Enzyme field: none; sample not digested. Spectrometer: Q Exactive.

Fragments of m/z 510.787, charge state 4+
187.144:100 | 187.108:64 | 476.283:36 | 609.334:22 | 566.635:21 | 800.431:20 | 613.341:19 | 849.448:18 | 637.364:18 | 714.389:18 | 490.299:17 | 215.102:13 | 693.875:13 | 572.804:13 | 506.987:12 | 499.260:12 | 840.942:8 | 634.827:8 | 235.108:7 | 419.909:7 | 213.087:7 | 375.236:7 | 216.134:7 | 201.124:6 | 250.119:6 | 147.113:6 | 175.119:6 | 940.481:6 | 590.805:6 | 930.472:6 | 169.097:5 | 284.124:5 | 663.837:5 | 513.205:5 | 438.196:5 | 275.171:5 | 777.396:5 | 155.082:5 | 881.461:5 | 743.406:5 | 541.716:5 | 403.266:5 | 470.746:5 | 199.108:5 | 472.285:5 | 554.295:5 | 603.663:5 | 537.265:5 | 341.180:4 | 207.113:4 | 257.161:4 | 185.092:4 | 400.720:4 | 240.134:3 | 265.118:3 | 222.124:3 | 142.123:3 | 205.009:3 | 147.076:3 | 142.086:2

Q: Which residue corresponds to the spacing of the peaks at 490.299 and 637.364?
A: It works out to 147.065, which fits phenylalanine (F) (residue mass 147.068).

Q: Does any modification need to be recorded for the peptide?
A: None.

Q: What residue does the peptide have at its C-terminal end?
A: Residue: lysine (K).

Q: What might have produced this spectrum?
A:
1. TIKPDVNKSKEYFSKQK, 0.90

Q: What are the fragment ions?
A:
y(1)+: 147.11
y(2)+: 275.17
y(3)+: 403.27
y(4)+: 490.30
y(5)+: 637.36
y(6)+: 800.43
y(6)++: 400.72
y(9)++: 572.80
y(11)++: 693.88
y(12)++: 743.41
y(14)++: 849.45
y(14)+++: 566.64
y(15)+++: 609.33
y(2)-H2O+: 257.16
y(4)-H2O+: 472.29
y(14)-NH3++: 840.94
a(2)+: 187.14
internal PD-CO: 185.09
internal DV-CO: 187.11
internal FS-CO: 207.11
internal PD: 213.09
internal DV: 215.10
internal KS: 216.13
internal FS: 235.11
internal KPD: 341.18
internal PDVNK: 554.30

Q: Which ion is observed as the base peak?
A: It is a(2)+ at m/z 187.144: the first 2 residues (TI), charge 1+, minus CO.

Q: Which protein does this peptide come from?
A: Peroxiredoxin-1 (Prdx1, P35700, Mus musculus), residues 183 to 199.